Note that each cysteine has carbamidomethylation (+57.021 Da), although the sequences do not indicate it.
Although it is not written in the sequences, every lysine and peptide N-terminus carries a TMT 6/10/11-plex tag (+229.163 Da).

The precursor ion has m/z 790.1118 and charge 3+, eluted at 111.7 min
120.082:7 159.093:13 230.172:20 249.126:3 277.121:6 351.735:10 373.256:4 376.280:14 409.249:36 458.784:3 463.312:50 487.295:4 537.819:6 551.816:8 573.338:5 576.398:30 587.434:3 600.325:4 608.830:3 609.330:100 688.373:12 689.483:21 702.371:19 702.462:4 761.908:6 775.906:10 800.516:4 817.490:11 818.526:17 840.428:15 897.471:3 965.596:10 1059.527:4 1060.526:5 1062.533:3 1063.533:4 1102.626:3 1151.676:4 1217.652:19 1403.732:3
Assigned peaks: 376.280 -> y(1), 463.312 -> y(2), 576.398 -> y(3), 689.483 -> y(4), 818.526 -> y(5), 965.596 -> y(6), 1151.676 -> y(7), 587.434 -> b(1), 702.462 -> b(2), 351.735 -> b(2)^2, 817.490 -> b(3), 409.249 -> b(3)^2, 458.784 -> b(4)^2, 487.295 -> b(5)^2, 1102.626 -> b(6), 551.816 -> b(6)^2, 1217.652 -> b(7), 609.330 -> b(7)^2, 1403.732 -> b(8), 702.371 -> b(8)^2, 775.906 -> b(9)^2, 840.428 -> b(10)^2, 800.516 -> y(5)-H2O, 600.325 -> b(7)-H2O^2, 249.126 -> internal FE-CO, 277.121 -> internal FE, 120.082 -> immonium F, 159.093 -> immonium W, 230.172 -> whole tag
Leading candidate: KDDVGEDWFELISK (confidence 0.99)
Chemical formula: C100[13C]12H173N20[15N]3O32 | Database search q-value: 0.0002 | Protein: Lysine--tRNA ligase (lysS, B8FZE8) | Position in protein: 84-97 | Taxon: Desulfitobacterium hafniense | Residues the ladder does not order: none

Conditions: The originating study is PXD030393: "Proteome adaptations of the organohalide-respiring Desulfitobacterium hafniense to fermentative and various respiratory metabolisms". The analysed material came from Desulfitobacterium hafniense DCB-2. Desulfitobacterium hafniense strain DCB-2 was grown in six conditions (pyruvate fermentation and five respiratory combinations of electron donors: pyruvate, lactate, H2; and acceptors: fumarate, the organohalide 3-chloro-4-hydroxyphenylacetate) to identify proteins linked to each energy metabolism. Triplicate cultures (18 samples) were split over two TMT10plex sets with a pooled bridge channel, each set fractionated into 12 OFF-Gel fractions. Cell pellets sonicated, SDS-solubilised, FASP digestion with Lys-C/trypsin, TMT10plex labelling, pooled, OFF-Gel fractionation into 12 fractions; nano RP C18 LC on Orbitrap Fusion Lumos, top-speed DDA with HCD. Sample conditions: strain: DCB-2; material: cells; extract: OFF-Gel peptide fraction; fraction: 01. enzyme=trypsin. Mass spectrometer: Orbitrap Fusion Lumos. Fragmentation method: HCD.